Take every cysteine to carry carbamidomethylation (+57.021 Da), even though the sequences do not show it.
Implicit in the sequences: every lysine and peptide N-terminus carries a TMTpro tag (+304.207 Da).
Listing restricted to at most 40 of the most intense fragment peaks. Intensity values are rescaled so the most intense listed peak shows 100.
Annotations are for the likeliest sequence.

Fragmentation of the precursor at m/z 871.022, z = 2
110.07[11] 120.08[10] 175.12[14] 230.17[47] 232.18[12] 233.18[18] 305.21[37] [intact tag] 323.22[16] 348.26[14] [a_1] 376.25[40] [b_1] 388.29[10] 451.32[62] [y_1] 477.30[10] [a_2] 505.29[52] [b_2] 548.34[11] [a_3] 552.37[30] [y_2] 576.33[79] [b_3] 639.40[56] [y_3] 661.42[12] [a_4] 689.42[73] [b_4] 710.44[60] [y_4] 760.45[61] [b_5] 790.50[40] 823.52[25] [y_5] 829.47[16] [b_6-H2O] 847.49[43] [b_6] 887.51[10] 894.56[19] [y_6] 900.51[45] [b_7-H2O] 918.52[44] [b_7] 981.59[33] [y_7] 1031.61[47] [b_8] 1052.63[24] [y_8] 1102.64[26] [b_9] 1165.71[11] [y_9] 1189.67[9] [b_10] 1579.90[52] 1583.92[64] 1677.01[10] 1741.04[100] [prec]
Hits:
1. AEALASAIASTK, 0.99
PTMs: only the fixed ones; Formula: C64[13C]14H135N15[15N]4O24; Calculated mass: 1740.0278 Da; Matched intensity: 77%; Bonds covered: 11 of 11; Organism: Homo sapiens; Observed mass: 1740.029 Da; Order not fixed by the main ion series: none

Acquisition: Species: Homo sapiens. Peptides were produced with trypsin as the protease. Instrument: Q Exactive HF-X. Fragment peaks have been charge-reduced to 1+ wherever their charge could be determined.